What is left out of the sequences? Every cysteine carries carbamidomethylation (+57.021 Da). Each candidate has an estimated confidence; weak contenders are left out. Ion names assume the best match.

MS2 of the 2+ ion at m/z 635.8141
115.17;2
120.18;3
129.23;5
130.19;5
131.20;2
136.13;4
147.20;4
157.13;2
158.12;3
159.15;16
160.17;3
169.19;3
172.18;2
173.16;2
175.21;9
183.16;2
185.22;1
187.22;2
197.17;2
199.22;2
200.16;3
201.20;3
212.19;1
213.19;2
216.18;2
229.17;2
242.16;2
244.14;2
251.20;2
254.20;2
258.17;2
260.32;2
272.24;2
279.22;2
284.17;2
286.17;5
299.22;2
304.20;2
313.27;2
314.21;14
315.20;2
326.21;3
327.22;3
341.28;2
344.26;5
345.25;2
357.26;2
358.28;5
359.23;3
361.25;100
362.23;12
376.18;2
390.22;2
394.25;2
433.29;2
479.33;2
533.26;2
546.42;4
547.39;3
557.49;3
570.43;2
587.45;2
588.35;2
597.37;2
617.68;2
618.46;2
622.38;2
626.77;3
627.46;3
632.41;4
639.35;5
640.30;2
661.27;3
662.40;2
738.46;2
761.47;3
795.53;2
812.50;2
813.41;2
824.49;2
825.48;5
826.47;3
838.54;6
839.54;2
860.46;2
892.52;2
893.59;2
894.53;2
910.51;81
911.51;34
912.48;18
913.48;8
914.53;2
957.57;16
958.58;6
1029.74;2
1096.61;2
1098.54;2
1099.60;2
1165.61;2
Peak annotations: 175.21 -> y1 +R | 361.25 -> y2 +W | 533.26 -> y4 +GD | 632.41 -> y5 +V | 761.47 -> y6 +E | 957.57 -> y8 +PV | 479.33 -> y8^2 | 557.49 -> y9^2 +R | 314.21 -> b2 +[+27.9949]-ER | 639.35 -> b5 +PVE | 910.51 -> b8 +VGD | 157.13 -> y1-H2O | 344.26 -> y2-NH3 | 394.25 -> b3-NH3 | 286.17 -> a2 | 159.15 -> Imm-W | 362.23 -> y2 isotope | 640.30 -> b5 isotope | 911.51 -> b8 isotope | 958.58 -> y8 isotope
Peptide call: [+27.9949]-ERPVEVGDWR
Posterior probability: 0.55
Observed mass: 1269.614 Da

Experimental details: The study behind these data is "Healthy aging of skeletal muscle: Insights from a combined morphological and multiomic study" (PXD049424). The sample was taken from Homo sapiens. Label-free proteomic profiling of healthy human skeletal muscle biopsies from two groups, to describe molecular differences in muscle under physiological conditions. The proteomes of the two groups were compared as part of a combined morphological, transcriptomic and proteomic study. Sample details: material: skeletal muscle biopsy; clinical group: healthy (no neuromuscular disorder); extract: whole tissue protein lysate, tryptic digest. The sample was digested using trypsin. These are HCD spectra acquired on Orbitrap Fusion Lumos. Fragments were measured at unit resolution, so match them within 0.5 m/z.